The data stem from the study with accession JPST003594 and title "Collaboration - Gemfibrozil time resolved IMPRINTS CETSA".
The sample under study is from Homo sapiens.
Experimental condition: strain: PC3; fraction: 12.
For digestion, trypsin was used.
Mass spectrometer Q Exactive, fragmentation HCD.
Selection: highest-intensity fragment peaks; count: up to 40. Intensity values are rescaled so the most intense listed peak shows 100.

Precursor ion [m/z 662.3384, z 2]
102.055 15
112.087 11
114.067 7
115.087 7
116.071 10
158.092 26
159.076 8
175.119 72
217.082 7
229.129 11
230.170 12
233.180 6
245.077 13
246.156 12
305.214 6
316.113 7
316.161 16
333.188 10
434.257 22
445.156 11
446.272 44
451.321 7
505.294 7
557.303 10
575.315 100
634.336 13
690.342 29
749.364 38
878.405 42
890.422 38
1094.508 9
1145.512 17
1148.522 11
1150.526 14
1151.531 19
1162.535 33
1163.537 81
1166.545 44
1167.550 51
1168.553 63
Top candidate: [+304.2071]-EAEDELSAR
Assignment confidence: 99%
Modifications: a TMTpro tag on the N-terminus | Theoretical neutral mass: 1322.6639 Da | Precursor error: -1.2 ppm | Backbone bonds with an ion: 8 of 8 | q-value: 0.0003 | Species: Homo sapiens
Identified fragments: 102.055 [immonium E]; 112.087 [immonium R-NH3]; 158.092 [y1-NH3]; 159.076 [internal SA]; 175.119 [y1]; 217.082 [internal ED-CO]; 229.129 [y2-NH3]; 245.077 [internal ED]; 246.156 [y2]; 305.214 [tag ion]; 316.113 [internal AED]; 316.161 [y3-NH3]; 333.188 [y3]; 434.257 [b1]; 445.156 [internal AEDE]; 446.272 [y4]; 505.294 [b2]; 557.303 [y5-H2O]; 575.315 [y5]; 634.336 [b3]; 690.342 [y6]; 749.364 [b4]; 878.405 [b5]; 890.422 [y8]